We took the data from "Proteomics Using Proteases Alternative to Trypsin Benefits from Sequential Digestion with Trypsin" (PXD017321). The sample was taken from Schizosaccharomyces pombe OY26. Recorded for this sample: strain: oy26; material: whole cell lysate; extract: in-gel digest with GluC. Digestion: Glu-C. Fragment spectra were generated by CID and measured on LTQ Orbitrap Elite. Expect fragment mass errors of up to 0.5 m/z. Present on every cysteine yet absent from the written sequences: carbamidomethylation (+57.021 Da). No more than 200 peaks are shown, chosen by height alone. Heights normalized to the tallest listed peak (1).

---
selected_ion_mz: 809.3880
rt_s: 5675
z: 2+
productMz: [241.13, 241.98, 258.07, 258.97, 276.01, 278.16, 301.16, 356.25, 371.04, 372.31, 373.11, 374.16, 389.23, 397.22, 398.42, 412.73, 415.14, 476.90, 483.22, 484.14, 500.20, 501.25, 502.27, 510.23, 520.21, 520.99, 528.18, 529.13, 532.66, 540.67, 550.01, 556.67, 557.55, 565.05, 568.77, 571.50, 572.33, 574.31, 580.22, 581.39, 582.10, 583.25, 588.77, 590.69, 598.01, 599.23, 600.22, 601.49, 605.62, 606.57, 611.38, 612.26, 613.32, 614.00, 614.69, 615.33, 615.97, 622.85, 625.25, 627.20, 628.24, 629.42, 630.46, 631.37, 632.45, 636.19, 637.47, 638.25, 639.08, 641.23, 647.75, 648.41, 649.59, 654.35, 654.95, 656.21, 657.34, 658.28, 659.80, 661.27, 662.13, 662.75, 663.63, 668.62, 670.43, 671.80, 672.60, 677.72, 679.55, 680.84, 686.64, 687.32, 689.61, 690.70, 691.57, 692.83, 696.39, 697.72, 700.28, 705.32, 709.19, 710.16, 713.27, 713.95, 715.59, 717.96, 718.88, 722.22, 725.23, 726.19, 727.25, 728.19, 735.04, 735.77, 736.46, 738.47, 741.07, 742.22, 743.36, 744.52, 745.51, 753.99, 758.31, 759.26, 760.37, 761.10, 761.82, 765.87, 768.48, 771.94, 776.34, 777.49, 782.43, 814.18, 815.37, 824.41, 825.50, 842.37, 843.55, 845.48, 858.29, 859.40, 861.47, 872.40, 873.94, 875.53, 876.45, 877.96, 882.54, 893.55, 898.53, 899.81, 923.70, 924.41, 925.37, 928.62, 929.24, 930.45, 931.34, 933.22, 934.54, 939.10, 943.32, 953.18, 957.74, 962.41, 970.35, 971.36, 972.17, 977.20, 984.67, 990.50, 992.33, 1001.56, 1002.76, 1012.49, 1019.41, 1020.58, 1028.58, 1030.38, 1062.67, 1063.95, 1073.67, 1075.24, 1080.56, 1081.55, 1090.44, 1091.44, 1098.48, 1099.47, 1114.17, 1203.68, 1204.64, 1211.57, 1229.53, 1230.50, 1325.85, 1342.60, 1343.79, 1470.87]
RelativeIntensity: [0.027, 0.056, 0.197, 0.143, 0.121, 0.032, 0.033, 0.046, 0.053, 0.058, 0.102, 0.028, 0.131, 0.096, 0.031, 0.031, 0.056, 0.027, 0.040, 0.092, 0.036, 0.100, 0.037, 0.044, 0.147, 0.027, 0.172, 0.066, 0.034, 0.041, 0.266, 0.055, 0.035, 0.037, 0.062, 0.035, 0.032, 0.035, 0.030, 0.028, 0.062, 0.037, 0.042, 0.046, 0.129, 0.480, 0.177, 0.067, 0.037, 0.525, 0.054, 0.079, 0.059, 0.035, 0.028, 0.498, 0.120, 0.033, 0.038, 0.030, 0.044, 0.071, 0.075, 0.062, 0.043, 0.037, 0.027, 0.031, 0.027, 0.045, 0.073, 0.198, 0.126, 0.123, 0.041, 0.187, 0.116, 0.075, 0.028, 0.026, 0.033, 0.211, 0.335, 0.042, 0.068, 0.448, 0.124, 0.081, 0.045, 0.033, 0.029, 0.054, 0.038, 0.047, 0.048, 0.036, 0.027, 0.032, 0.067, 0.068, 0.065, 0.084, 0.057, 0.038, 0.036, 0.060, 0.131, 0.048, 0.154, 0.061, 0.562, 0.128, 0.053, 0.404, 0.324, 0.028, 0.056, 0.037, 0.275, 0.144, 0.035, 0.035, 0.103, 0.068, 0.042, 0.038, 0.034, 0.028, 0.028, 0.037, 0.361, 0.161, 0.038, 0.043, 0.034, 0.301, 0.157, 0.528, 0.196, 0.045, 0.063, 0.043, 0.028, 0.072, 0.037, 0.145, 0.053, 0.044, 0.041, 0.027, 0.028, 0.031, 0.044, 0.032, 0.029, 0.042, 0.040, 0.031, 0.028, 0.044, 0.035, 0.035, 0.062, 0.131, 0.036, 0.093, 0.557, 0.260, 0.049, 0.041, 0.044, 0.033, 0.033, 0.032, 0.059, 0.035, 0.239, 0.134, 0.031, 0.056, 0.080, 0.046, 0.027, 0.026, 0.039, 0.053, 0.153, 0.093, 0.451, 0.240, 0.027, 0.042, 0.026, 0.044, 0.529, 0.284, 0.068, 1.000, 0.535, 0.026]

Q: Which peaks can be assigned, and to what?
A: 1342.60 b12, 970.35 b9, 1343.79 b12 M+1, 1229.53 b11, 842.37 b8, 615.33 b11++, 599.23 b5, 1098.48 b10, 671.80 b12++, 735.77 b13++, 776.34 y6, 824.41 b8-H2O, 1230.50 b11 M+1, 743.36 b7, 971.36 b9 M+1, 1099.47 b10 M+1, 1019.41 y9, 258.07 y2-H2O, 843.55 b8 M+1, 656.21 b6, 600.22 b5 M+1, 528.18 b4, 777.49 y6 M+1, 825.50 b8-H2O M+1, 725.23 b7-H2O, 1090.44 y10, 520.21 y4, 875.53 y7, 744.52 b7 M+1, 1020.58 y9 M+1, 389.23 y3, 276.01 y2, 758.31 y6-H2O, 397.22 b3-H2O, 962.41 y8, 1091.44 y10 M+1, 529.13 b4 M+1, 415.14 b3, 876.45 y7 M+1, 510.23 b4-H2O, 628.24 a6, 500.20 a4, 301.16 b2, 398.42 b3-H2O M+1, 638.25 b6-H2O

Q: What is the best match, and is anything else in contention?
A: HYNLAGSVQQMLQE (very strong)

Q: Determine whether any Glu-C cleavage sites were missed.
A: The peptide contains none.

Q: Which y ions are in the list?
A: y2, y3, y4, y6, y7, y8, y9 and y10.

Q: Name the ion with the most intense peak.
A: The peak at m/z 1342.60 is b12: the first 12 residues (HYNLAGSVQQML), charge 1+.